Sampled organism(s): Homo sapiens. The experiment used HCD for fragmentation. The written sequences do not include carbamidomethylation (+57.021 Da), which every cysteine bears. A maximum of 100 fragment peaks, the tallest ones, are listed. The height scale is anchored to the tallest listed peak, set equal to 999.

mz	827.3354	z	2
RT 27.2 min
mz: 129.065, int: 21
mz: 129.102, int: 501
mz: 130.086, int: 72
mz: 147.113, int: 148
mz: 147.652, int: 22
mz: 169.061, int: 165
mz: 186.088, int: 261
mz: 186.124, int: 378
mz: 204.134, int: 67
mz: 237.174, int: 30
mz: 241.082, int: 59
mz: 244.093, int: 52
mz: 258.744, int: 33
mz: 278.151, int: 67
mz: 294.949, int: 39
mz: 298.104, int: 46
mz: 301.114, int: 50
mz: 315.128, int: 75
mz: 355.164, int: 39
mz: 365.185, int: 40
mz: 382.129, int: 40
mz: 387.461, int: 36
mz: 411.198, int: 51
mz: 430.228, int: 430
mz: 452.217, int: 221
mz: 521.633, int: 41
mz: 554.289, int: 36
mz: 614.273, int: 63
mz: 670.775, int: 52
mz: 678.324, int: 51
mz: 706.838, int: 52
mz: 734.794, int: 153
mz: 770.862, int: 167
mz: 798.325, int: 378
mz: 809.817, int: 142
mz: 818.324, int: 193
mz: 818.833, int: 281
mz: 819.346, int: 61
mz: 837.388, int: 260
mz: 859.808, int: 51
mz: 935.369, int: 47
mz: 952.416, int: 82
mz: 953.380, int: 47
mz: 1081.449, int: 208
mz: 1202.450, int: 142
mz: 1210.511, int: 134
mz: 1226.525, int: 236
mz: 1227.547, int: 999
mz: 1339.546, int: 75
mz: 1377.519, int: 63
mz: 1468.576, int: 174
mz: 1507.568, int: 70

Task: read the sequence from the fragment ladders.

The neutral mass is 1652.656 Da for the 2+ precursor at m/z 827.3354.

y series, C-terminal residue first, counted from water plus a proton (19.018):
y1 147.113: +128.095 = K
y2 278.151: +131.038 = M
y3 365.185: +87.034 = S
y4 452.217: +87.032 = S
y 837.388: +385.171 = residues left unassigned
y 952.416: +115.028 = D
y 1081.449: +129.033 = E
y 1210.511: +129.062 = E
y 1339.546: +129.035 = E
y 1468.576: +129.030 = E
Intact peptide (MH+) less the final y ion: 185.09 = a gap that fits A + N, or G + Q (order open)

With a proton (1.007) as the starting point, the b ladder from the N-terminus reads:
b2 186.088: +185.081 = a gap that fits A + N, or G + Q (order open)
b3 315.128: +129.040 = E
b 1202.450: +887.322 = residues left unassigned
b 1507.568: +305.118 = residues left unassigned
Between the last b ion and the whole peptide (MH+ - H2O): 128.08 = K

From these steps alone: [gap 185.081]EEEED[gap 385.171]SSMK.

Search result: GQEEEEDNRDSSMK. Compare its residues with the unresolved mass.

The gap of 185.081 is GQ, calculated 185.080.
The gap of 385.171 is NRD, calculated 385.171.
The peptide's calculated mass is 1652.658 Da.

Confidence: firm
Identified fragments: y1 +K at 147.113 | y2 +M at 278.151 | y3 +S at 365.185 | y4 +S at 452.217 | y7 +NRD at 837.388 | y8 +D at 952.416 | y9 +E at 1081.449 | y10 +E at 1210.511 | y11 +E at 1339.546 | y12 +E at 1468.576 | y12^2+ at 734.794 | b2 +GQ at 186.088 | b3 +E at 315.128 | b10 at 1202.450 | b13 +SSM at 1507.568 | y1-H2O at 129.102 | y1-NH3 at 130.086 | b2-NH3 at 169.061 | b3-NH3 at 298.104 | precursor-H2O^2+ at 818.324 | precursor-NH3^2+ at 818.833